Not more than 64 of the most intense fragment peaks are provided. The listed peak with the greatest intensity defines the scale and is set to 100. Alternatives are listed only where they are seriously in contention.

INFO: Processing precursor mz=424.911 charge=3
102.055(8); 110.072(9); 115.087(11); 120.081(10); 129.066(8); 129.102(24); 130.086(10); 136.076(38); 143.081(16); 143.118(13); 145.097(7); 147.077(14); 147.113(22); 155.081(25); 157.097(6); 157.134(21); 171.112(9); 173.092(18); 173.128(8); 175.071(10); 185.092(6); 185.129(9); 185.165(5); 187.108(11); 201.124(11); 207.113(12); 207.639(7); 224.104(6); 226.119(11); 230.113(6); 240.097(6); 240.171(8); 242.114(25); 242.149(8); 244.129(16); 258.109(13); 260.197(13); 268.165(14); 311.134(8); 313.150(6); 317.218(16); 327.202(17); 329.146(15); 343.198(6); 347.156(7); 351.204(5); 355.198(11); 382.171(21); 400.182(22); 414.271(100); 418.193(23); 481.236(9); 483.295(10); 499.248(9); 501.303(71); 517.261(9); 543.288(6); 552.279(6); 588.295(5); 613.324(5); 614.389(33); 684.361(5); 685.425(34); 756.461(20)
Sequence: SSTAAVAAISPGIK, 99%
Modifications: none | Calculated mass: 1271.7085 Da | Backbone bonds with an ion: 11 of 13 | Protein: Chromosomal protein D1 (D1, P22058) | Residues the ladder does not order: T3-A4
Peak labels:
y4: 414.271
y5: 501.303
y7: 685.425
y6: 614.389
int. SPG: 242.114
int. PG: 155.081
y1-H2O: 129.102
b5: 418.193
y1: 147.113
b5-H2O: 400.182
int. AI-CO: 157.134
y8: 756.461
int. TA: 173.092
int. TAA: 244.129
int. AA: 143.081
y3: 317.218
b4-H2O: 329.146
a2: 147.077
int. PGI: 268.165
y2: 260.197
int. AV-CO: 143.118
b3-H2O: 258.109
int. AA-CO: 115.087
int. IS: 201.124
int. ISPG: 355.198
int. TAA-H2O: 226.119
y5-H2O: 483.295
y1-NH3: 130.086
b2: 175.071
int. AV: 171.112
b6-H2O: 499.248
int. AI: 185.129
b6: 517.261
y5-H2O(2+): 242.149
int. IS-CO: 173.128
int. TA-CO: 145.097
y4(2+): 207.639
b4: 347.156
int. SP: 185.092
int. SPG-H2O: 224.104
int. SP-CO: 157.097
int. TAAV: 343.198
b7: 588.295

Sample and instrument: Material from Drosophila melanogaster was analysed. The peptides result from digestion with trypsin. Fragmentation: HCD; instrument: Q Exactive.